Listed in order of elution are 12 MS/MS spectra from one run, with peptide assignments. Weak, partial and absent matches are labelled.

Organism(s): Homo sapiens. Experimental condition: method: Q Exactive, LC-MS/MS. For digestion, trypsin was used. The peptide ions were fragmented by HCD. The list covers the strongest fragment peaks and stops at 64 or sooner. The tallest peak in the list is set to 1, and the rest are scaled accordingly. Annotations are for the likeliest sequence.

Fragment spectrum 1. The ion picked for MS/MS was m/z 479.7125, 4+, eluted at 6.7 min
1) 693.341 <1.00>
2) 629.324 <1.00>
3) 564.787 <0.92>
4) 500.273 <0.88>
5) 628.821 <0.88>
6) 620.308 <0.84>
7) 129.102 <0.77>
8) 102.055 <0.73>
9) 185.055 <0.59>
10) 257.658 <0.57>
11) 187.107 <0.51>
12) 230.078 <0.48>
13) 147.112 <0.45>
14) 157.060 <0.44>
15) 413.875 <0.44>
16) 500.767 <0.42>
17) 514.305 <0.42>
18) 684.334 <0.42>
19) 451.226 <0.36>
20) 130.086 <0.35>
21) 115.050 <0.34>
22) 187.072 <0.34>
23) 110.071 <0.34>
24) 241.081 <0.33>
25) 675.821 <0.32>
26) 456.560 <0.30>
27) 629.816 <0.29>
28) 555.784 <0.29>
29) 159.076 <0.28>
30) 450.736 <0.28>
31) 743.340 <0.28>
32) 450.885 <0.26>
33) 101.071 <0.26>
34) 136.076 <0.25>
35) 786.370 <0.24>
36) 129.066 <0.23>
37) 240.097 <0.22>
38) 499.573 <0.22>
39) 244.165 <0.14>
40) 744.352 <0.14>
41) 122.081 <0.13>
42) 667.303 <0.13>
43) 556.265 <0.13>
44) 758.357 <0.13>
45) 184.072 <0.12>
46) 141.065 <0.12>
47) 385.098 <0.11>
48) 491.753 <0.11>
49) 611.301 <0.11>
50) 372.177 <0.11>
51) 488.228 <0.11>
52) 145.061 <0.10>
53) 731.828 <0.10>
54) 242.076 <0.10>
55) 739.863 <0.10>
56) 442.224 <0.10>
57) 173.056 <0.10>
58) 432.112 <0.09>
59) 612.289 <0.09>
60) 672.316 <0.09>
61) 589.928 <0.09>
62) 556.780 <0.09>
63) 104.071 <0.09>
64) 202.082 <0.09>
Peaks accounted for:
- 101.071: imm Q
- 102.055: imm E
- 129.102: y1-H2O
- 130.086: y1-NH3
- 145.061: int DG-CO
- 147.112: y1
- 159.076: int GE-CO
- 173.056: int DG
- 187.072: int GE
- 202.082: a2
- 230.078: b2
- 244.165: y2
- 257.658: y4^2
- 385.098: b4-NH3
- 442.224: y7-NH3^2
- 450.736: y7^2
- 491.753: y8-NH3^2
- 500.273: y8^2
- 514.305: y4
- 555.784: y9-H2O^2
- 564.787: y9^2
- 620.308: y10-NH3^2
- 628.821: y10^2
- 629.324: y10^2 M+1
- 684.334: y11-H2O^2
- 693.341: y11^2
- 744.352: y6
- 786.370: y13^2
Best hit: N(deam)NDGEEQEVRDDNRPK - tentative; alternatively NN(deam)DGEEQEVRDDNRPK - speculative
These differ only in where the modification sits.
Protein's organism: Homo sapiens
Neutral mass: 1914.821 Da

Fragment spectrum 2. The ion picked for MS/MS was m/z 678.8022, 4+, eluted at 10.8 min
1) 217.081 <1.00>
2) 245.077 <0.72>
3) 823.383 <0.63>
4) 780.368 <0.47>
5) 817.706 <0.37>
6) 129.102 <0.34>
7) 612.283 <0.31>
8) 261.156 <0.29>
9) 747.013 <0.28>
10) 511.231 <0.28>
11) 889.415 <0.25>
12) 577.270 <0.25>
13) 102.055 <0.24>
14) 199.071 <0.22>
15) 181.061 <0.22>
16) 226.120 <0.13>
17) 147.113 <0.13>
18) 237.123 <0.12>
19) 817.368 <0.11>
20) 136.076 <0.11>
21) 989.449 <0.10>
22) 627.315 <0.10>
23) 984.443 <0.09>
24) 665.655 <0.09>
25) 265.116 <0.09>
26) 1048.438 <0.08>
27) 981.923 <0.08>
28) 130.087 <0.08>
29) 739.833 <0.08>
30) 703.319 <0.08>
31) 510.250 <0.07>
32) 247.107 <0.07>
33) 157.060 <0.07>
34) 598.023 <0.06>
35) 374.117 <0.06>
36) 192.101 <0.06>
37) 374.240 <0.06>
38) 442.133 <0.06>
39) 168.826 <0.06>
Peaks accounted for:
- 102.055: imm E
- 129.102: y1-H2O
- 130.087: y1-NH3
- 147.113: y1
- 217.081: a2
- 245.077: b2
- 261.156: y2
- 374.117: b3
- 374.240: y3
- 612.283: y10^2
- 627.315: y16^3
- 665.655: y17^3
- 780.368: y20^3
- 823.383: y21^3
- 989.449: y8
- 1048.438: b18^2
Best hit: DEETNEDSGRDLKPHEDQQDINK - good
Molecular formula: C108H170N34O48
Calculated mass: 2711.1907 Da
Precursor error: -4.0 ppm
Bond coverage: 10 of 22
Protein's organism: Homo sapiens
Neutral mass: 2711.180 Da

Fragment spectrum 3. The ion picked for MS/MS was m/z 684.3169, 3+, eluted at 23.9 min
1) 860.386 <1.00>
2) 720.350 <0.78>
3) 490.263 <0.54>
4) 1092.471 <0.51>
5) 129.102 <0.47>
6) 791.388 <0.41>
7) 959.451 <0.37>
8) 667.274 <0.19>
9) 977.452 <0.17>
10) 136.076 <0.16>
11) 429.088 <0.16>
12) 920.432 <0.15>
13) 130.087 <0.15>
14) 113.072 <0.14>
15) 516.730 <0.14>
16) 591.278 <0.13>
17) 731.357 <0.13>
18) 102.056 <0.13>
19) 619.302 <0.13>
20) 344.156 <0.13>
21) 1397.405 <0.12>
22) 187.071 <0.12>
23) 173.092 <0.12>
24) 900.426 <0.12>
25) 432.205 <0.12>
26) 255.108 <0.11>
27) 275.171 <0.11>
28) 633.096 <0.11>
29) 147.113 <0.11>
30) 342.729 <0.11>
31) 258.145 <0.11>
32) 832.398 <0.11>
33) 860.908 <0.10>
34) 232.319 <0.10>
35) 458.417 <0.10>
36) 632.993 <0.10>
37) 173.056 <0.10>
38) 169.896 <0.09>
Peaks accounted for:
- 102.056: imm E
- 129.102: y1-H2O
- 130.087: y1-NH3
- 147.113: y1
- 173.056: int N(deam)G
- 173.092: int AT
- 187.071: int GE
- 258.145: y2-NH3
- 275.171: y2
- 344.156: int SQQ
- 432.205: b4
- 490.263: y4
- 619.302: y5
- 720.350: y6
- 731.357: b7
- 791.388: y7
- 832.398: a8
- 860.386: b8
- 920.432: y8
- 959.451: b9
- 977.452: y9
- 1092.471: y10
Best hit: GMSRLGEEVN(deam)GEATESQQK - firm
Molecular formula: C81H135N25O35S
Calculated mass: 2049.9273 Da
Precursor error: +0.8 ppm
Bond coverage: 12 of 18
Protein's organism: Homo sapiens
Neutral mass: 2049.929 Da

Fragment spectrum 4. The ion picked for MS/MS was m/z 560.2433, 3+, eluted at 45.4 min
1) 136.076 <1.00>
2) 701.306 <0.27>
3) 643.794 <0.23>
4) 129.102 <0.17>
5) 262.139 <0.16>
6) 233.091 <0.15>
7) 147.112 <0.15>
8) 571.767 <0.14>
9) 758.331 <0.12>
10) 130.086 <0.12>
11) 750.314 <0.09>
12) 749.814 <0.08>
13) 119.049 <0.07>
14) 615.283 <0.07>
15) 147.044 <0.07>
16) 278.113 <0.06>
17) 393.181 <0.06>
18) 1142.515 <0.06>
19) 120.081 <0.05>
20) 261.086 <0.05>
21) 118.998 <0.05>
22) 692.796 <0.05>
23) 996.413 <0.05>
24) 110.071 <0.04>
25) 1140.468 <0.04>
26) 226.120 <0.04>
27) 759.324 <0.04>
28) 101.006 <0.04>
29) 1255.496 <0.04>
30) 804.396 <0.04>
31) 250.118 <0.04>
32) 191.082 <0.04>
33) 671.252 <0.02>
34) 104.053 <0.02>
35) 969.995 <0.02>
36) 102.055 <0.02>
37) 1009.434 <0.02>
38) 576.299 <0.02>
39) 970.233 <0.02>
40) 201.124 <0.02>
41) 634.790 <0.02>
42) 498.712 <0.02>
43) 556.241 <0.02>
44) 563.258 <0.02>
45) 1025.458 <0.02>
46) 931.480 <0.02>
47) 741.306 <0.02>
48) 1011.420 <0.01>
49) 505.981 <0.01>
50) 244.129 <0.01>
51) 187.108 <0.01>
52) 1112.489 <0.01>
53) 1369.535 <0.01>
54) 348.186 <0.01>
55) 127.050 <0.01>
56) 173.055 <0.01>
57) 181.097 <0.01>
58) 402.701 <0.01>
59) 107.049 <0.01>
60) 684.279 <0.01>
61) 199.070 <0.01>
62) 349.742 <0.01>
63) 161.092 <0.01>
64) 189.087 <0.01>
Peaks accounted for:
- 102.055: imm E
- 104.053: imm M
- 120.081: imm F
- 129.102: y1-H2O
- 130.086: y1-NH3
- 136.076: imm Y
- 147.112: y1
- 173.055: int DG
- 244.129: y2-H2O
- 250.118: a2
- 261.086: b2-NH3
- 262.139: y2
- 278.113: b2
- 393.181: y3
- 556.241: y4
- 563.258: y9-NH3^2
- 571.767: y9^2
- 615.283: y10^2
- 634.790: y11-H2O^2
- 643.794: y11^2
- 692.796: y12-NH3^2
- 701.306: y12^2
- 749.814: y13-NH3^2
- 750.314: y13-NH3^2 M+1
- 758.331: y13^2
Best hit: YNDGSPGREFYMDK - firm
Molecular formula: C73H103N19O25S
Calculated mass: 1677.7093 Da
Precursor error: -0.7 ppm
Bond coverage: 9 of 13
Protein's organism: Homo sapiens
Neutral mass: 1677.708 Da

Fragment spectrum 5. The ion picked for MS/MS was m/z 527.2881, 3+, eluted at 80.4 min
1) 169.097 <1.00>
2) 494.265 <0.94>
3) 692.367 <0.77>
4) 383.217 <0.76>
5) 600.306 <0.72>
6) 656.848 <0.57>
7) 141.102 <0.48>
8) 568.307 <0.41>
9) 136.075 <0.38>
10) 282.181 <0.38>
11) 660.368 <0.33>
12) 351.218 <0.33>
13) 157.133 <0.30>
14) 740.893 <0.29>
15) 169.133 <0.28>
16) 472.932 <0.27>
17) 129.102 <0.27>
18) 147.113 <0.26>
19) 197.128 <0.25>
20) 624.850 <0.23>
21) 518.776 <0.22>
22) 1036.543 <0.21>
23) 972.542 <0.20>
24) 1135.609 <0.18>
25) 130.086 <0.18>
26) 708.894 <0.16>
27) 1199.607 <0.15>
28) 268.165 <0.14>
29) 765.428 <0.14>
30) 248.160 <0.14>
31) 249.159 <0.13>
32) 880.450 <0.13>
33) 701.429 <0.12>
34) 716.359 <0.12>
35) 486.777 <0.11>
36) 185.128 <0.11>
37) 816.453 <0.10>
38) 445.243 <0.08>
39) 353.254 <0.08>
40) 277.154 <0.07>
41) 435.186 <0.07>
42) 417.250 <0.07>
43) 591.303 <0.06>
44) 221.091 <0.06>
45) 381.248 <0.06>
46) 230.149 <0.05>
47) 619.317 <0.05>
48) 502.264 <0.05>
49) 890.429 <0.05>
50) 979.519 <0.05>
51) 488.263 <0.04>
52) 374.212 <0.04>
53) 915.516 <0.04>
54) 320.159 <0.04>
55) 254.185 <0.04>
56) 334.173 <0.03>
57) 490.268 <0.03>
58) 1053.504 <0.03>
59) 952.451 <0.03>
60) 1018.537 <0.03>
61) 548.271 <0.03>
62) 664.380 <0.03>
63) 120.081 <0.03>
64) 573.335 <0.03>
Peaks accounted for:
- 129.102: y1-H2O
- 130.086: y1-NH3
- 136.075: imm Y
- 141.102: int PA-CO
- 147.113: y1
- 157.133: int AI-CO
- 169.097: int PA
- 169.133: a2
- 185.128: int AI
- 197.128: b2
- 221.091: int YG
- 230.149: y2-H2O
- 248.160: y2
- 249.159: int IY-CO
- 268.165: b3
- 277.154: int IY
- 282.181: int PAI
- 320.159: int YGV
- 334.173: int IYG
- 351.218: y6-CH4SO^2
- 353.254: a4
- 374.212: y6-H2O^2
- 381.248: b4
- 383.217: y6^2
- 435.186: int YGVD
- 445.243: int PAIY
- 486.777: y9-CH4SO^2
- 490.268: y8^2
- 494.265: y13^3
- 502.264: int PAIYG
- 518.776: y9^2
- 568.307: y10-CH4SO^2
- 591.303: y10-H2O^2
- 600.306: y10^2
- 624.850: y11-CH4SO^2
- 656.848: y11^2
- 660.368: y12-CH4SO^2
- 664.380: y5
- 692.367: y12^2
- 701.429: y6-CH4SO
- 708.894: y13-CH4SO^2
- 740.893: y13^2
- 765.428: y6
- 816.453: y7-CH4SO
- 880.450: y7
- 972.542: y9-CH4SO
- 979.519: y8
- 1018.537: y9-H2O
- 1036.543: y9
- 1135.609: y10-CH4SO
- 1199.607: y10
Best hit: VPAIYGVDTRM(ox)LTK - firm
Molecular formula: C70H118N18O21S
Calculated mass: 1578.8440 Da
Precursor error: -0.9 ppm
Bond coverage: 11 of 13
Protein's organism: Homo sapiens
Neutral mass: 1578.842 Da

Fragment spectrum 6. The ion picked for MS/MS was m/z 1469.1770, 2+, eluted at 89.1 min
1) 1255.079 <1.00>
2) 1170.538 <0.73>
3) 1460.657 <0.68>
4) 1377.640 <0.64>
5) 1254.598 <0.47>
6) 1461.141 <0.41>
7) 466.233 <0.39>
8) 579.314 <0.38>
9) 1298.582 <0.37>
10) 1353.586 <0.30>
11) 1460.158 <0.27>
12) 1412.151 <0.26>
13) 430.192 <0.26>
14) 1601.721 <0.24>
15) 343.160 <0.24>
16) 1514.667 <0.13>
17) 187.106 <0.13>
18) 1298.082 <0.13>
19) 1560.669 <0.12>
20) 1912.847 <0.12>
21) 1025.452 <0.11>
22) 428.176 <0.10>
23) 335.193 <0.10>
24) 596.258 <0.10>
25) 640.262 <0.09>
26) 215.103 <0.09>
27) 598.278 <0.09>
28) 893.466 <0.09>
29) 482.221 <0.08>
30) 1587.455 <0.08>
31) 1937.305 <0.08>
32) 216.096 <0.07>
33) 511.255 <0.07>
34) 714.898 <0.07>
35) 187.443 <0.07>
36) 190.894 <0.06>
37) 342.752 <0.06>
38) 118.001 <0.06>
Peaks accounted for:
- 187.106: a2
- 215.103: b2
- 216.096: int QS
- 335.193: y3
- 343.160: b3
- 428.176: int PSEN
- 430.192: b4
- 466.233: y4
- 482.221: int PAPSE
- 579.314: y5
- 598.278: b6
- 893.466: y8
- 1025.452: b10
- 1170.538: y21^2
- 1254.598: y23^2
- 1298.082: y24^2
- 1298.582: y24^2 M+1
- 1377.640: y12
- 1460.158: prec-H2O^2
- 1460.657: prec-NH3^2
- 1560.669: b15
- 1601.721: y14
Best hit: DVQSPAPSENPDVSHPEEESNIIMSTK - good
Molecular formula: C122H193N33O49S
Calculated mass: 2936.3346 Da
Precursor error: +1.7 ppm
Bond coverage: 11 of 26
Protein's organism: Homo sapiens
Neutral mass: 2936.339 Da

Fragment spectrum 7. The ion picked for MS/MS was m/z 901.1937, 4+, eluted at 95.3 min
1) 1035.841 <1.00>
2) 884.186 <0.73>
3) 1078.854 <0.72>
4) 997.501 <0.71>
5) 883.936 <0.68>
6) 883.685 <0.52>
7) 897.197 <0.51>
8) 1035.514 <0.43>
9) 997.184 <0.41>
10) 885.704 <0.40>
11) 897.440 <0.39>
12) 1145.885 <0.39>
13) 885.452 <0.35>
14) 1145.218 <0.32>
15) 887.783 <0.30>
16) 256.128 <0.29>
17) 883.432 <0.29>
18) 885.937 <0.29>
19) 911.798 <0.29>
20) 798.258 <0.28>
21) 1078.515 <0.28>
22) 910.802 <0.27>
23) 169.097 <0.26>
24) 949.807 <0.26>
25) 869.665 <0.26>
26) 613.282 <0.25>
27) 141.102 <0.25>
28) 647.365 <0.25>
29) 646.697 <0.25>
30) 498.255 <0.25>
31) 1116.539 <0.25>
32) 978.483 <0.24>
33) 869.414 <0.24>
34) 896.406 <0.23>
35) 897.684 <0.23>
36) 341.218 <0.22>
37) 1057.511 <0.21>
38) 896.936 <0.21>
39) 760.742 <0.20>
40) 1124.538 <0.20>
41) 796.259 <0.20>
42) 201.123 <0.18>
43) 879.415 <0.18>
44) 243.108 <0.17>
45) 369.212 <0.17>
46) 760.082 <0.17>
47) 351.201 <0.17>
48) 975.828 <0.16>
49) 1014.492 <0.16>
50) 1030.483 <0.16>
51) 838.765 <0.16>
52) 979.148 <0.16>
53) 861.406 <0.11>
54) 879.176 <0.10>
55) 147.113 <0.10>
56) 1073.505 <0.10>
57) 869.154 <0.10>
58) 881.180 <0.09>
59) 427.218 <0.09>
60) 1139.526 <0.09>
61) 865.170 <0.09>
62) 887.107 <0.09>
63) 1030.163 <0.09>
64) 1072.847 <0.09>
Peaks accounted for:
- 141.102: a2
- 147.113: y1
- 169.097: b2
- 256.128: b3
- 341.218: y6-H2O^2
- 351.201: b4-H2O
- 369.212: b4
- 427.218: int PSLE
- 498.255: b5
- 613.282: b6
- 646.697: y17^3
- 760.082: y20^3
- 883.432: y32^4
- 883.685: y32^4 M+1
- 883.936: y32^4 M+2
- 884.186: y32^4 M+3
- 896.936: prec-NH3^4
- 910.802: y24^3
- 1030.483: b29^3
- 1035.514: y28^3
- 1035.841: y28^3 M+1
- 1078.515: y29^3
- 1078.854: y29^3 M+1
- 1145.218: y31^3
Best hit: APSLEDGSDAFM(ox)SPQDVRGTSENLPERSVPLRK - good
Molecular formula: C151H245N45O55S
Calculated mass: 3600.7478 Da
Precursor error: -0.6 ppm
Bond coverage: 11 of 32
Protein's organism: Homo sapiens
Neutral mass: 3600.746 Da

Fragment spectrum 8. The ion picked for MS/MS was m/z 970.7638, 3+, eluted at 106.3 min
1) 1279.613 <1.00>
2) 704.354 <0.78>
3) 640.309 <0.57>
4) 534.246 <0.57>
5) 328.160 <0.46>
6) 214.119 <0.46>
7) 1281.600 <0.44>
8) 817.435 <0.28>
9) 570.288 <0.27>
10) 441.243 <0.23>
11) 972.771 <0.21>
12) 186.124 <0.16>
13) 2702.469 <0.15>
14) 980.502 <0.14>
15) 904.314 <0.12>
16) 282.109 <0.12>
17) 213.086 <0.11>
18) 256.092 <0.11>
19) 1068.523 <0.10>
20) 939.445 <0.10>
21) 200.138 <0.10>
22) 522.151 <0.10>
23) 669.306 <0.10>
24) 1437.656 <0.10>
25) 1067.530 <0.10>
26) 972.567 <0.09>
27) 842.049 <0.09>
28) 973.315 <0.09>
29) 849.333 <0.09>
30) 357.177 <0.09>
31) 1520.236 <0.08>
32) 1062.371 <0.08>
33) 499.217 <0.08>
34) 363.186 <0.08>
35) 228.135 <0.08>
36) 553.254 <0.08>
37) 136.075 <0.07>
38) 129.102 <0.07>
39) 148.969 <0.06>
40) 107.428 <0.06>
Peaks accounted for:
- 129.102: y1-H2O
- 136.075: imm Y
- 186.124: a2
- 200.138: int NI-CO
- 213.086: int PD
- 214.119: b2
- 228.135: int NI
- 328.160: b3
- 357.177: int NIE
- 363.186: y3
- 441.243: b4
- 534.246: y5
- 553.254: b5-NH3
- 570.288: b5
- 640.309: y12^2
- 704.354: y7
- 817.435: y8
- 980.502: y9
- 1067.530: y10
- 1279.613: y12
Best hit: NVNIEPDDESSSGESAPDSYIGIGNSEK - good
Molecular formula: C119H184N32O53
Calculated mass: 2909.2686 Da
Precursor error: +0.3 ppm
Bond coverage: 11 of 27
Protein's organism: Homo sapiens
Neutral mass: 2909.270 Da

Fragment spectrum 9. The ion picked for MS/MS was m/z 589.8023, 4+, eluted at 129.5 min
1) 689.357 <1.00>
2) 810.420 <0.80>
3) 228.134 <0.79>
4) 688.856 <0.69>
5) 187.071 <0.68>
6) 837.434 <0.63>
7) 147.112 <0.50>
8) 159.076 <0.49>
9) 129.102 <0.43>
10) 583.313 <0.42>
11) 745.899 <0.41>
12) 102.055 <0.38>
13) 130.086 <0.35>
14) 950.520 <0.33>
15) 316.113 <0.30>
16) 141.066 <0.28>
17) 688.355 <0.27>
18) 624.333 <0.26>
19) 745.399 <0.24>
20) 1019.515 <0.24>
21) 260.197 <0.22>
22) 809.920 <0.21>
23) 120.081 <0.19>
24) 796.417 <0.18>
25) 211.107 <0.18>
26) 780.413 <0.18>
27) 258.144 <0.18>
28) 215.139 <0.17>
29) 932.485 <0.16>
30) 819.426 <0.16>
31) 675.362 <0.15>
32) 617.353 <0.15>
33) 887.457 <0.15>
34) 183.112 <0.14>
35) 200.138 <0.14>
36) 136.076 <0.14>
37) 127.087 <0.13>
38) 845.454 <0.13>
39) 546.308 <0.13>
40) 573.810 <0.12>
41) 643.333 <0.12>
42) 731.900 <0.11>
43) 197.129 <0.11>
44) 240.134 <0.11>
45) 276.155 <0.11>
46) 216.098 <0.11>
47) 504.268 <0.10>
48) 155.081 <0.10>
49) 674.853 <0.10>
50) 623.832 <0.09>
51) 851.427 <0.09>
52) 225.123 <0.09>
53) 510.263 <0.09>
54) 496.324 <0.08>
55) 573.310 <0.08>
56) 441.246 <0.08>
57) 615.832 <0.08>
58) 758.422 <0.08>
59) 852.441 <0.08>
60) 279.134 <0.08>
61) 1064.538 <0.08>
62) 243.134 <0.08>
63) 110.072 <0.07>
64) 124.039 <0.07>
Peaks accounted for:
- 102.055: imm E
- 110.072: imm H
- 120.081: imm F
- 129.102: y1-H2O
- 130.086: y1-NH3
- 147.112: y1
- 159.076: a2
- 187.071: b2
- 260.197: y2
- 316.113: b3
- 496.324: y4
- 510.263: y9^2
- 624.333: y17^3
- 643.333: y18^3
- 688.355: y12^2
- 758.422: y6
- 845.454: y7
- 887.457: y16^2
- 932.485: y8
- 1019.515: y9
Best hit: GEELGPGNVQKEVSSSFDHVIK - firm
Molecular formula: C102H162N28O36
Calculated mass: 2355.1707 Da
Precursor error: +4.0 ppm
Bond coverage: 13 of 21
Protein's organism: Homo sapiens
Neutral mass: 2355.180 Da

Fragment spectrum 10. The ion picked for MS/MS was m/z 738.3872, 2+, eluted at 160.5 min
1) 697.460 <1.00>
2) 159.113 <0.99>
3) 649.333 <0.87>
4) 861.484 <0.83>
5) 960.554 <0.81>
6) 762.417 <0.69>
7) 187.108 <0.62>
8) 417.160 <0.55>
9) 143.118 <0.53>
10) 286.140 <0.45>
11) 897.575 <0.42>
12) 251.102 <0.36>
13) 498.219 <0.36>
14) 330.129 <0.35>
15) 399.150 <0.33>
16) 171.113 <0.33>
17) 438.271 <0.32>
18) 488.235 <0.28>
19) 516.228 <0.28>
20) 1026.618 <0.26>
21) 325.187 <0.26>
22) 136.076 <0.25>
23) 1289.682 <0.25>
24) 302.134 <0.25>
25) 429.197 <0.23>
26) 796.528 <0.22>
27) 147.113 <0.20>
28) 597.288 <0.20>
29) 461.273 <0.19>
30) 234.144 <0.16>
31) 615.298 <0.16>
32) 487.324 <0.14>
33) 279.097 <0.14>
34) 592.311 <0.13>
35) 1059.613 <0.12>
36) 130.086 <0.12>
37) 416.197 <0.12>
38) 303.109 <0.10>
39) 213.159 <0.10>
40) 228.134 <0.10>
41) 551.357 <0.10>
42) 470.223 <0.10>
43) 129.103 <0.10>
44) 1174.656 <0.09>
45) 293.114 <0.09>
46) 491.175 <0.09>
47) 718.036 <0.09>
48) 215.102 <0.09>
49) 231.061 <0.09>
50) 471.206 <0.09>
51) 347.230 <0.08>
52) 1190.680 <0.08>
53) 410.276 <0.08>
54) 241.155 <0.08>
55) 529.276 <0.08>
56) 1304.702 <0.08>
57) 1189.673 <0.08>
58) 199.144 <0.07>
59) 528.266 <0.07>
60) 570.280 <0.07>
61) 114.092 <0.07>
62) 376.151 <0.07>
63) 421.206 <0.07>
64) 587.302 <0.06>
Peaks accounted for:
- 129.103: y1-H2O
- 130.086: y1-NH3
- 143.118: int LG-CO
- 147.113: y1
- 159.113: a2
- 171.113: int LG
- 187.108: b2
- 199.144: int VV
- 213.159: int VL
- 215.102: int VD
- 228.134: int NL
- 231.061: int DD
- 234.144: y2
- 302.134: b3
- 303.109: int GMN
- 330.129: int VDD
- 347.230: y3
- 399.150: b4-H2O
- 416.197: int LGMN
- 417.160: b4
- 429.197: int VDDV
- 461.273: y4
- 488.235: a5
- 498.219: b5-H2O
- 516.228: b5
- 587.302: a6
- 592.311: y5
- 597.288: b6-H2O
- 615.298: b6
- 649.333: y6
- 762.417: y7
- 861.484: y8
- 960.554: y9
- 1059.613: y10
- 1174.656: y11
- 1289.682: y12
Best hit: SVDDVVVLGMNLSK - good
Molecular formula: C63H110N16O22S
Calculated mass: 1474.7701 Da
Precursor error: -7.0 ppm
Bond coverage: 12 of 13
Protein's organism: Homo sapiens
Neutral mass: 1474.760 Da

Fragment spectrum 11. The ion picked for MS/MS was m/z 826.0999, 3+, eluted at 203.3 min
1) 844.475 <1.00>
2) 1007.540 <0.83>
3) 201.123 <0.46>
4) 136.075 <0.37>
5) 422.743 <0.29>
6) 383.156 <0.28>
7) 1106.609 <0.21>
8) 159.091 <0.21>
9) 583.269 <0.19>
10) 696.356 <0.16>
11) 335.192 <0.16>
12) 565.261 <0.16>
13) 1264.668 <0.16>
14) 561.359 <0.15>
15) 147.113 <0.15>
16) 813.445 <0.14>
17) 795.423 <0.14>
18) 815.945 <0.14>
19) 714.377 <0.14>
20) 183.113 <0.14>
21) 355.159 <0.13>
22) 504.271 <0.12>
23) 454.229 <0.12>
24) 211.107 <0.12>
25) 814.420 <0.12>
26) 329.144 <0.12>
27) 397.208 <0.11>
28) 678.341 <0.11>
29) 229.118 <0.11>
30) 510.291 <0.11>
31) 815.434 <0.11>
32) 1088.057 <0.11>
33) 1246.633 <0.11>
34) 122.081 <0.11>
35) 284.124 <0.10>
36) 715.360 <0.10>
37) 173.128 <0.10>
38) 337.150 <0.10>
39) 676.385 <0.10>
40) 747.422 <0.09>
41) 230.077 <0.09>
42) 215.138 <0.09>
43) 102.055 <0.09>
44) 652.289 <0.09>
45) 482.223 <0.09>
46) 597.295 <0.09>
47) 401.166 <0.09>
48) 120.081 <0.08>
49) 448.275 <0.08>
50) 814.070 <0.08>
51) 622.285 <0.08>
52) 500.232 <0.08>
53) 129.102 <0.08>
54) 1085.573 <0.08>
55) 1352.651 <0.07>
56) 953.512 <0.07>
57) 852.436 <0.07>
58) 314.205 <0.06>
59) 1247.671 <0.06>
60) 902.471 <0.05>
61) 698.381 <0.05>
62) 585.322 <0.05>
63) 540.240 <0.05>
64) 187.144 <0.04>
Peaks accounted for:
- 102.055: a1
- 129.102: y1-H2O
- 136.075: imm Y
- 147.113: y1
- 187.144: int TI-CO
- 201.123: a2
- 211.107: b2-H2O
- 215.138: int TI
- 229.118: b2
- 230.077: int N(deam)N
- 284.124: int PAD
- 314.205: int VTI
- 329.144: int VN(deam)N
- 335.192: y3
- 383.156: b4-H2O
- 397.208: int PADL
- 401.166: b4
- 422.743: y8^2
- 448.275: y4
- 482.223: b5-H2O
- 500.232: b5
- 504.271: y9^2
- 510.291: int PADLL
- 561.359: y5
- 583.269: b6-H2O
- 676.385: y6
- 696.356: b7-H2O
- 714.377: b7
- 747.422: y7
- 795.423: b8-H2O
- 813.445: b8
- 844.475: y8
- 1007.540: y9
- 1106.609: y10
- 1264.668: y12
- 1352.651: b14-H2O
Best hit: EVGDVTIVVN(deam)NAGTVYPADLLSTK - tentative; alternatively EVGDVTIVVNN(deam)AGTVYPADLLSTK - tentative
These differ only in where the modification sits.
Protein's organism: Homo sapiens
Neutral mass: 2475.278 Da

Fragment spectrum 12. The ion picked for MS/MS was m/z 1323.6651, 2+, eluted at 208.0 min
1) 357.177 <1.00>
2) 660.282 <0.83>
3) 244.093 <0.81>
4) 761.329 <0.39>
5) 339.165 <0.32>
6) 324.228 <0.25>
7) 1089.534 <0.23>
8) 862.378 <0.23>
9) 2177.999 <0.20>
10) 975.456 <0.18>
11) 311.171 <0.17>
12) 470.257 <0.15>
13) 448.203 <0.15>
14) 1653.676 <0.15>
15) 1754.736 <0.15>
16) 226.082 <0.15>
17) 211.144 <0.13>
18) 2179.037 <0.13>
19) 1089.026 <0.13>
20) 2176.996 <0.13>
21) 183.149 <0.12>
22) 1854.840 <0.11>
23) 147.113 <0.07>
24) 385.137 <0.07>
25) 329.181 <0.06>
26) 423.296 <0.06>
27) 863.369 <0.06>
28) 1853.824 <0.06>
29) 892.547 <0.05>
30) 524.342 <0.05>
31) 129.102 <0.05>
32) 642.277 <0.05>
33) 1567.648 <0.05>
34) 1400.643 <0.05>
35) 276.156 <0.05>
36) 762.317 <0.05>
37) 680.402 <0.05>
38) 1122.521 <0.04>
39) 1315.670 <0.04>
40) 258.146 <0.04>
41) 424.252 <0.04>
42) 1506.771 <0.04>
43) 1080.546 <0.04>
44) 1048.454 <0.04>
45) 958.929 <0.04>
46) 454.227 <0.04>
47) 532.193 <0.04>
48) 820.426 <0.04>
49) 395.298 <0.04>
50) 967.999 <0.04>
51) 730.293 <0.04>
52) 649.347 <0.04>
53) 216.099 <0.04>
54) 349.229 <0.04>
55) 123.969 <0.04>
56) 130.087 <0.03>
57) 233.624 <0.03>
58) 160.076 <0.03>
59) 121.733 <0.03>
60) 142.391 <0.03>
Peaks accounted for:
- 129.102: y1-H2O
- 130.087: y1-NH3
- 147.113: y1
- 183.149: int IP-CO
- 211.144: int IP
- 216.099: a2
- 226.082: b2-H2O
- 244.093: b2
- 258.146: y2-H2O
- 276.156: y2
- 324.228: int IIP
- 329.181: a3
- 339.165: b3-H2O
- 357.177: b3
- 385.137: int PDGD
- 423.296: int PLLV
- 448.203: y4
- 470.257: b4
- 524.342: int PLLVT
- 642.277: y6-H2O
- 660.282: y6
- 680.402: b6
- 761.329: y7
- 862.378: y8
- 892.547: b8
- 975.456: y9
- 1089.026: y20^2
- 1089.534: y20^2 M+1
- 1122.521: y10
- 1506.771: b14-H2O
- 1853.824: y17
- 1854.840: y17 M+1
Best hit: ENIIPLLVTSNSDQFLTTPDGDEK - firm
Molecular formula: C115H184N28O43
Calculated mass: 2645.3072 Da
Precursor error: +3.2 ppm
Bond coverage: 14 of 23
Protein's organism: Homo sapiens
Neutral mass: 2645.316 Da